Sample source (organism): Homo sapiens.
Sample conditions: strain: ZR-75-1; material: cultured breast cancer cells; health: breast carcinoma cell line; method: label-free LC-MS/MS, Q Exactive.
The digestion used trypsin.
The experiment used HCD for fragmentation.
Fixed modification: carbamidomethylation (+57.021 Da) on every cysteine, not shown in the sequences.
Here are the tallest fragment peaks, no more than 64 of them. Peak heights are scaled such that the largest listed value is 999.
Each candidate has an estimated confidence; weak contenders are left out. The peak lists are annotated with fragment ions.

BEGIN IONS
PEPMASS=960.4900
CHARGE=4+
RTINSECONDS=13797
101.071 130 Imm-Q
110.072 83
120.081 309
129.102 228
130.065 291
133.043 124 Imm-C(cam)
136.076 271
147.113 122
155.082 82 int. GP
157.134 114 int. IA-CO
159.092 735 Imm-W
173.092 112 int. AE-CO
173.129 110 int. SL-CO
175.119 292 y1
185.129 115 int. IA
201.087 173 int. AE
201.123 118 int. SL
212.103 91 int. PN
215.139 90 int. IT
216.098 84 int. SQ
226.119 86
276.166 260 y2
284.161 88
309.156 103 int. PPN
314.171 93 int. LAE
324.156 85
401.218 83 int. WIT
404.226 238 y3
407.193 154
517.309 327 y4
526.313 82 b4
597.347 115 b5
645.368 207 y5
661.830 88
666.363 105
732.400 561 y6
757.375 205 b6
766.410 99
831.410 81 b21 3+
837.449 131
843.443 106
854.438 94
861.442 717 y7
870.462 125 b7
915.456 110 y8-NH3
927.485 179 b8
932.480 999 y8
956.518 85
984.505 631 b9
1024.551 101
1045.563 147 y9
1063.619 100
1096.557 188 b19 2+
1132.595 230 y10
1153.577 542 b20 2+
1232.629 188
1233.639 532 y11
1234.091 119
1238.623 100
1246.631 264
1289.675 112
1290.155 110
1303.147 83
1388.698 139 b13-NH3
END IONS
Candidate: RQQIACIGGPPNICLDRLENWITSLAESQLQTR isolated at M+1, 90%
Modified residues: only the fixed ones
Chemical formula: C163H269N51O52S2
Monoisotopic mass: 3836.9414 Da
Matched intensity: 72%
Source protein: Signal transducer and activator of transcription 3 (STAT3, P40763)
Protein positions: 246-278
Taxon: Homo sapiens
Measured neutral mass: 3837.931 Da (M+1 peak)
Order taken from the database: R1-I4, P10-E19